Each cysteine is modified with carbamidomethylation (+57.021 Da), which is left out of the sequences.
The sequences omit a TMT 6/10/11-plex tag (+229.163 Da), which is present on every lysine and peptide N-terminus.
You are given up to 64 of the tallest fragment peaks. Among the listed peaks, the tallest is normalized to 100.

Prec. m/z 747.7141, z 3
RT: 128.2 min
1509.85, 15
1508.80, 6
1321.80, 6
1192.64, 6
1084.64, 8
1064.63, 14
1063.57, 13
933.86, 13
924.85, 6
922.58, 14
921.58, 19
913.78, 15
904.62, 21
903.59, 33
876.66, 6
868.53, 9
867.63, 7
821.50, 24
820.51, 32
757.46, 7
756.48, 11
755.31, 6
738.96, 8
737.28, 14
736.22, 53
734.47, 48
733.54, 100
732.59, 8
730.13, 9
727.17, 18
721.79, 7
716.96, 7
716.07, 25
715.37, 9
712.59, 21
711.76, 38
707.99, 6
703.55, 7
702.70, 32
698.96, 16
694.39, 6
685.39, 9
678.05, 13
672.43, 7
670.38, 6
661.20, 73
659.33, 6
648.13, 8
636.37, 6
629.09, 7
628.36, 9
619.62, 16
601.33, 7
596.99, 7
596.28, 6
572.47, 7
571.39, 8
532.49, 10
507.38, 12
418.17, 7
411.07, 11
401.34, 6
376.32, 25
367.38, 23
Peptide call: EIVNAFCQETSPEMK, secure, 99%
Mods: only the fixed ones
Calculated mass: 2240.1223 Da
Precursor error: -0.8 ppm
Bonds covered: 12 of 14
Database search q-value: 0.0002
Source protein: Fanconi anemia group D2 protein (FANCD2, Q9BXW9)
Residues: 795-809
Protein's organism: Homo sapiens
Order not fixed by the main ion series: E1-V3
Ions assigned:
1509.85, 15 [?]
1508.80, 6 [b11]
1321.80, 6 [?]
1192.64, 6 [?]
1084.64, 8 [?]
1064.63, 14 [?]
1063.57, 13 [b7]
933.86, 13 [b14++ or y14-NH3++]
924.85, 6 [?]
922.58, 14 [y6 isotope]
921.58, 19 [y6]
913.78, 15 [?]
904.62, 21 [b6 isotope]
903.59, 33 [b6]
876.66, 6 [y13-H2O++]
868.53, 9 [?]
867.63, 7 [?]
821.50, 24 [?]
820.51, 32 [y5]
757.46, 7 [?]
756.48, 11 [b5]
755.31, 6 [?]
738.96, 8 [?]
737.28, 14 [?]
736.22, 53 [?]
734.47, 48 [y4 isotope]
733.54, 100 [y4]
732.59, 8 [?]
730.13, 9 [?]
727.17, 18 [?]
721.79, 7 [?]
716.96, 7 [?]
716.07, 25 [?]
715.37, 9 [y4-H2O]
712.59, 21 [?]
711.76, 38 [b10++]
707.99, 6 [?]
703.55, 7 [?]
702.70, 32 [b10-H2O++]
698.96, 16 [?]
694.39, 6 [?]
685.39, 9 [b4]
678.05, 13 [?]
672.43, 7 [?]
670.38, 6 [?]
661.20, 73 [b9++]
659.33, 6 [?]
648.13, 8 [?]
636.37, 6 [y3]
629.09, 7 [?]
628.36, 9 [?]
619.62, 16 [?]
601.33, 7 [?]
596.99, 7 [?]
596.28, 6 [b8++]
572.47, 7 [?]
571.39, 8 [b3]
532.49, 10 [b7++]
507.38, 12 [y2]
418.17, 7 [?]
411.07, 11 [y5++]
401.34, 6 [?]
376.32, 25 [y1]
367.38, 23 [y4++]

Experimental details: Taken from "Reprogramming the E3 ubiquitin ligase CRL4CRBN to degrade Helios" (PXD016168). In terms of species, the sample is from Homo sapiens. Recorded for this sample: run type: fraction series; strain: Jurkat; material: cells; health: T-cell acute lymphoblastic leukemia cell line; time: 4 hours; tmt channels: vehicle (DMSO) x3, ALV1 1 µM, ALV2 1 µM; fraction: 16. The protease used was trypsin. Acquired on Orbitrap Fusion Lumos with CID. Low-resolution MS/MS; allow 0.5 m/z on fragment masses.